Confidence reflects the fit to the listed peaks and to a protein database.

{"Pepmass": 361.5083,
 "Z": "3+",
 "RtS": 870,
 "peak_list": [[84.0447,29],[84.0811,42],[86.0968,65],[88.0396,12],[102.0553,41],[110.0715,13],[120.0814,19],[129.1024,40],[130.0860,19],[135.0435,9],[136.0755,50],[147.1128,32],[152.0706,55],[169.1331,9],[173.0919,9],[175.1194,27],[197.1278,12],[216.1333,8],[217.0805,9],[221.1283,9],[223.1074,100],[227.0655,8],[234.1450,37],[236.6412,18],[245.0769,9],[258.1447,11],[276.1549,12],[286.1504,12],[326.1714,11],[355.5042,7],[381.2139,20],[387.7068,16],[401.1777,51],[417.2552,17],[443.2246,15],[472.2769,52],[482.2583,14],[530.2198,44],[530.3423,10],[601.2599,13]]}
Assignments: 147.1128 (y1 +K) | 234.1450 (y2 +S) | 381.2139 (y3 +F) | 482.2583 (y4 +T) | 286.1504 (b2 +RE) | 401.1777 (b3 +D) | 530.2198 (b4 +E) | 601.2599 (b5 +A) | 129.1024 (y1-H2O) | 130.0860 (y1-NH3) | 216.1333 (y2-H2O) | 355.5042 (p-H2O^3) | 84.0447 (imm. E-H2O) | 84.0811 (imm. K-NH3) | 88.0396 (imm. D) | 102.0553 (imm. E) | 120.0814 (imm. F)
Likeliest peptide: REDEATFSK - secure
PTMs: none | Error: -0.9 ppm | Intensity explained: 45% | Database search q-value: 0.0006 | Taxon: Bos taurus | Observed mass: 1081.503 Da | Residues whose order the peaks leave open: R1-E2

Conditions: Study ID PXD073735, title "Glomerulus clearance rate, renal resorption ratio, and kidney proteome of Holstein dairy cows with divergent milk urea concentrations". Organism: Bos taurus. Sample details: strain: German Holstein; material: kidney cortex and medulla; medium: total mixed ration, 15% crude protein. The proteins were cleaved with trypsin. The data come from Q Exactive HF.